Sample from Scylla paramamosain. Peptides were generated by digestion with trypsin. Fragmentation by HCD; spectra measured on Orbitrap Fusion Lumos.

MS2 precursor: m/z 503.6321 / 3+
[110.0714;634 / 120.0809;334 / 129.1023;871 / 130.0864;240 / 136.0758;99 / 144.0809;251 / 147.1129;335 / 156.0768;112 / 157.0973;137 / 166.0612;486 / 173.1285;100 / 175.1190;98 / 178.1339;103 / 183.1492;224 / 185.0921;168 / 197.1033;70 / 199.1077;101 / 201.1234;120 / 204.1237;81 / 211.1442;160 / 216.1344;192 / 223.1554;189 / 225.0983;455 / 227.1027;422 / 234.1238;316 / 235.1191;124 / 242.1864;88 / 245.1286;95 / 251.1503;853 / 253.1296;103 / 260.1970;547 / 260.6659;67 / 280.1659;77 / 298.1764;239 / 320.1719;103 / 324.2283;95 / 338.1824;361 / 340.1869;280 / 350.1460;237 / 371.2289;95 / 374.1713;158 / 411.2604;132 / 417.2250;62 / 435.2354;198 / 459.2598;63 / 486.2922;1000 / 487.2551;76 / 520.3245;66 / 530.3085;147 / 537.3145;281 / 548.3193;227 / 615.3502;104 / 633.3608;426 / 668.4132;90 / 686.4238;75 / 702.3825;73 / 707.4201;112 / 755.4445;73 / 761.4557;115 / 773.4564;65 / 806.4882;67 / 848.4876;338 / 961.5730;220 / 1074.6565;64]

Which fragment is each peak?
y1 at 147.1129; y2 at 260.1970; y4 at 486.2922; y5 at 633.3608; y6 at 761.4557; y7 at 848.4876; y8 at 961.5730; y9 at 1074.6565; b2 at 251.1503; b3 at 338.1824; b4 at 435.2354; b5 at 548.3193; y1-H2O at 129.1023; y1-NH3 at 130.0864; y2-H2O at 242.1864; y3-H2O at 371.2289; y5-H2O at 615.3502; b3-H2O at 320.1719; b4-H2O at 417.2250; b5-H2O at 530.3085; a2 at 223.1554; a5 at 520.3245; SP-CO internal at 157.0973; LS-CO internal at 173.1285; PI-CO internal at 183.1492; SP internal at 185.0921; HS-CO internal at 197.1033; PE-CO internal at 199.1077; LS internal at 201.1234; PI internal at 211.1442; SK internal at 216.1344; HS internal at 225.0983; PE internal at 227.1027; FP internal at 245.1286; SPI-H2O internal at 280.1659; SPI internal at 298.1764; PIL internal at 324.2283; PEL internal at 340.1869; FPE internal at 374.1713; SPIL internal at 411.2604; FPEL internal at 487.2551; PILSKF internal at 686.4238; imm H at 110.0714; imm F at 120.0809

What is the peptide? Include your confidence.
IHSPILSKFPELK (prob. 99%)

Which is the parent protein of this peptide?
Tyrosinase copper-binding domain-containing protein (O3P69_004988, A0AAW0UDF1), residues 35 to 47; the same sequence is also encoded elsewhere (other genes: 2).

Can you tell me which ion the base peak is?
Ion y4 is the peak at m/z 486.2922: the last 4 residues (PELK), charge 1+.

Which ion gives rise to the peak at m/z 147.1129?
Ion y1 is the peak at m/z 147.1129: the last residue (K), charge 1+.